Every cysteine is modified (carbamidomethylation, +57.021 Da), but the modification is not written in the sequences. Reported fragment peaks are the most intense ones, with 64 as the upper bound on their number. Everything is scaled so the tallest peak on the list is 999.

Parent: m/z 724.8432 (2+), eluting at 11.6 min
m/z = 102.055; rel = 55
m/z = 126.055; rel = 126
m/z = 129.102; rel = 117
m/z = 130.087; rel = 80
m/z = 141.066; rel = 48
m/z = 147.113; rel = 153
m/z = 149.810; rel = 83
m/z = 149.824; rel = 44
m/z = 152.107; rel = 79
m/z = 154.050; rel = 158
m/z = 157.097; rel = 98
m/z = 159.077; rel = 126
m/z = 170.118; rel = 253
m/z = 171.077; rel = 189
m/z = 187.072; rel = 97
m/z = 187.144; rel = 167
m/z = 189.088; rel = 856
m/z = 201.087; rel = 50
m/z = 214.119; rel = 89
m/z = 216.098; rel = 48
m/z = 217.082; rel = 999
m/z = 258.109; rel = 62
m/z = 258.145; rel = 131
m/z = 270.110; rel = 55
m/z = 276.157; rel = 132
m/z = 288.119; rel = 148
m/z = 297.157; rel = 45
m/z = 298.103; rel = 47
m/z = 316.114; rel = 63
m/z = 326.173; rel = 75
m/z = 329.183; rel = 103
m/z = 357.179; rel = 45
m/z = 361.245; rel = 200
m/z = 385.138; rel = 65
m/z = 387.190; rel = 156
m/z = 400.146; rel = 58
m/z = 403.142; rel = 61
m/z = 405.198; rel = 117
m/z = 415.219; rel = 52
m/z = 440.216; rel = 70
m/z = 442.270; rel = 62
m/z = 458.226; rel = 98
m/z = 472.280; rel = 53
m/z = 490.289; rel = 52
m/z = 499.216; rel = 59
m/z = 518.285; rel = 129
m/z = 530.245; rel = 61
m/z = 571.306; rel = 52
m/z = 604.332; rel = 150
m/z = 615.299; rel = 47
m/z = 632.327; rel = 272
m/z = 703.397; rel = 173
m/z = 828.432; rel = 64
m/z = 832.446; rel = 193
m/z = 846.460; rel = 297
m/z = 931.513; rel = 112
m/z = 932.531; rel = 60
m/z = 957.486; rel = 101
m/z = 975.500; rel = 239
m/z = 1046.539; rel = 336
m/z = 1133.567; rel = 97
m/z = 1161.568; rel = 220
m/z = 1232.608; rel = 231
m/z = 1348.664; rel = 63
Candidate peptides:
1) SEADAEK[hydroxyisobutyryl]NLEEK, highly likely, 90%
Elemental formula: C59H97N15O27
Calculated mass: 1447.6678 Da
Precursor error: +2.8 ppm
Share of listed intensity explained: 67%
Bonds covered: 10 of 11
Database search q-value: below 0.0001
Protein match: Nucleolin (Ncl, P09405)
Taxon: Mus musculus
Observed mass: 1447.672 Da
Residues the ladder does not order: S1-E2
Peak labels:
102.06  Imm-E
129.10  y1-H2O
130.09  y1-NH3
147.11  y1
159.08  internal AD-CO
187.07  internal AD
189.09  a2
201.09  internal EA
217.08  b2
258.11  internal ADA
258.15  y2-H2O
270.11  b3-H2O
276.16  y2
288.12  b3
298.10  internal EAD-H2O
316.11  internal EAD
329.18  internal K[hydroxyisobutyryl]N
357.18  internal NLE
385.14  b4-H2O
387.19  y3-H2O
403.14  b4
405.20  y3
415.22  y6-NH3++
440.22  internal EK[hydroxyisobutyryl]N-H2O
442.27  internal K[hydroxyisobutyryl]NL
458.23  internal EK[hydroxyisobutyryl]N
518.29  y4
530.25  internal DAEK[hydroxyisobutyryl]
615.30  y5-NH3
632.33  y5
846.46  y6
957.49  y7-H2O
975.50  y7
1046.54  y8
1161.57  y9
1232.61  y10

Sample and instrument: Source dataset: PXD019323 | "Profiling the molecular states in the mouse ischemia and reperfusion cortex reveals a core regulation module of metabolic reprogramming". Origin (species): Mus musculus. The protein sample was treated with trypsin for digestion. Spectra from Q Exactive Plus, fragmentation method HCD.